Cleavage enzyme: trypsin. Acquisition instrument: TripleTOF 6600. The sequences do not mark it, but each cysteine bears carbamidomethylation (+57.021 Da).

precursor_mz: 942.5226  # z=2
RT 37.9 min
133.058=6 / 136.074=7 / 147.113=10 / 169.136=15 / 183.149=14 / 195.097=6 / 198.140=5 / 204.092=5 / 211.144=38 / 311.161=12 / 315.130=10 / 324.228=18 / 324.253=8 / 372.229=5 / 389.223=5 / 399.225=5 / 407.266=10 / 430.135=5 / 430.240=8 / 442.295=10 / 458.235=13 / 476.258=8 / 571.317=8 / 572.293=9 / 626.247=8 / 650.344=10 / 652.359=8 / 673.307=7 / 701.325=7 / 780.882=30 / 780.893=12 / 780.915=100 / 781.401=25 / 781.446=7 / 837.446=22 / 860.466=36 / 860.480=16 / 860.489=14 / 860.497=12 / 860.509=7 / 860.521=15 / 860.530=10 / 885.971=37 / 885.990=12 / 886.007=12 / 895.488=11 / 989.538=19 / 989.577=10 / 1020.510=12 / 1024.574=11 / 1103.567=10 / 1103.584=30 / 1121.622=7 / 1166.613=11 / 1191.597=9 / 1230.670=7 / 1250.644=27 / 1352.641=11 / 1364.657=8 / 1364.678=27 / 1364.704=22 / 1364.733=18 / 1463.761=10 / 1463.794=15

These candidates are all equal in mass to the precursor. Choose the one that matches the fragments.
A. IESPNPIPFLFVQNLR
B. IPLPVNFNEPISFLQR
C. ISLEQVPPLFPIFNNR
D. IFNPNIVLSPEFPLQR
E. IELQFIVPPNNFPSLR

Answer: B (IPLPVNFNEPISFLQR). Match counts for b and y ions: 1 for A, 13 for B, 2 for C, 1 for D and 1 for E.

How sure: confident
Annotated peaks: 860.497 y7, 989.538 y8 +E, 1103.584 y9 +N, 1250.644 y10 +F, 1364.704 y11 +N, 1463.761 y12 +V, 780.915 y13^2 +P, 837.446 y14^2 +L, 885.971 y15^2 +P, 211.144 b2 +IP, 324.228 b3 +L, 781.446 b7, 895.488 b8 +N, 183.149 a2, 407.266 int PLPV, 701.325 int PVNFNE